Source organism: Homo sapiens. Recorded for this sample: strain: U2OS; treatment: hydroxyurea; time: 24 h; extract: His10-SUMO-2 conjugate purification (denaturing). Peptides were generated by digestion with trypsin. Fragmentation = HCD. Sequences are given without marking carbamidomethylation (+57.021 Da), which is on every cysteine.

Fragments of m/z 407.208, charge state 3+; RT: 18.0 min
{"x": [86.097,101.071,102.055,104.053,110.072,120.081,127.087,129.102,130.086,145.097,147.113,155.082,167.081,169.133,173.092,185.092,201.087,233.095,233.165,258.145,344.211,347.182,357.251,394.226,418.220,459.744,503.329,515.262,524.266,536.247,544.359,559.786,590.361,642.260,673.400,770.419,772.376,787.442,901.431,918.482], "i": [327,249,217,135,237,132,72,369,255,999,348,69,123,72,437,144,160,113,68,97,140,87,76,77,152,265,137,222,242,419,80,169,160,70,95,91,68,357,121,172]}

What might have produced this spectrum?
TAEMNERLQK
Certainty: 99%

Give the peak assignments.
147.113: y1, 544.359: y4, 673.400: y5, 787.442: y6, 394.226: y6(2+), 918.482: y7, 459.744: y7(2+), 524.266: y8(2+), 559.786: y9(2+), 173.092: b2, 129.102: y1-H2O, 130.086: y1-NH3, 258.145: y2-NH3, 770.419: y6-NH3, 515.262: y8-H2O(2+), 155.082: b2-H2O, 145.097: a2, 201.087: AE internal, 86.097: Imm-L/I, 101.071: Imm-Q, 102.055: Imm-E, 104.053: Imm-M

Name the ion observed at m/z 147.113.
It is y1 at m/z 147.113: the last residue (K), charge 1+.

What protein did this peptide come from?
SWI/SNF-related matrix-associated actin-dependent regulator of chromatin subfamily A member 1 (SMARCA1, P28370), residues 688 to 697.

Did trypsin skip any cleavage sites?
Total missed: 1 (after R7).

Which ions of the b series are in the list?
b2.